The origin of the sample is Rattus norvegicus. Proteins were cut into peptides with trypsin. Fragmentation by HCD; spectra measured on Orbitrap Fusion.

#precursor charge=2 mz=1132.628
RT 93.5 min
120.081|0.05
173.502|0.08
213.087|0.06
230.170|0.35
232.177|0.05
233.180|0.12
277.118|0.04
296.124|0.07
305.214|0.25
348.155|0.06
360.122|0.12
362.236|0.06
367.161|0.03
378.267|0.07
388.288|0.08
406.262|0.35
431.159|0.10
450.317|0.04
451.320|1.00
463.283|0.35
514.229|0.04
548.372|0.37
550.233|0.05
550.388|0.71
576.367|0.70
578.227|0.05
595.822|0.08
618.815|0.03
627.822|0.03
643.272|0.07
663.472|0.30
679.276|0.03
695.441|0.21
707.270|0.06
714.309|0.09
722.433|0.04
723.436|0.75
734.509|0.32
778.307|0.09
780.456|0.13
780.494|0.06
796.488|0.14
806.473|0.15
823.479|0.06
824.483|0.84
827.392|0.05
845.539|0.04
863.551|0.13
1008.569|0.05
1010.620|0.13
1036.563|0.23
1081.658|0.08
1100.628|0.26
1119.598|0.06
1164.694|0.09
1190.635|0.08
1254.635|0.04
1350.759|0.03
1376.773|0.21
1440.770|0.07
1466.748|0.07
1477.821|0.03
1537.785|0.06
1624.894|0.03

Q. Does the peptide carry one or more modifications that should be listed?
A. Yes. Modification list: a TMTpro tag on the N-terminus, oxidation on M8 and a TMTpro tag on K15.

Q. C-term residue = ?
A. Lysine, written K.

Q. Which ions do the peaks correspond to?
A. 120.081 (immonium F); 213.087 (internal PD); 277.118 (internal FE); 305.214 (cleaved tag); 348.155 (internal AFE); 360.122 (internal PDM(ox)); 378.267 (a1); 406.262 (b1); 431.159 (internal PDM(ox)A); 451.320 (y1); 463.283 (b2); 548.372 (a3); 550.388 (y2); 576.367 (b3); 578.227 (internal PDM(ox)AF); 663.472 (y3); 695.441 (a4); 707.270 (internal PDM(ox)AFE); 723.436 (b4); 734.509 (y4); 796.488 (a5); 806.473 (b5-H2O); 824.483 (b5); 845.539 (y5-H2O); 863.551 (y5); 1008.569 (a7); 1010.620 (y6); 1036.563 (b7); 1081.658 (y7); 1100.628 (prec-CH4SO^2); 1119.598 (b8-CH4SO); 1164.694 (y8-CH4SO); 1190.635 (b9-CH4SO); 1254.635 (b9); 1376.773 (y10-CH4SO); 1440.770 (y10); 1466.748 (b11-CH4SO); 1477.821 (y11-CH4SO); 1537.785 (b12-CH4SO); 1624.894 (y12-CH4SO)

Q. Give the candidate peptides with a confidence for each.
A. (tmtpro)-TGLFTPDM(ox)AFEAIVK(tmtpro) (high, 99%)

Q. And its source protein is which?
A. Dynamin-3 (Dnm3, Q08877), residues 400 to 414; the same sequence is also encoded elsewhere (other genes: 1).

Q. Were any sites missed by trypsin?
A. No, none.

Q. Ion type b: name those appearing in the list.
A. b1, b2, b3, b4, b5, b7 and b9.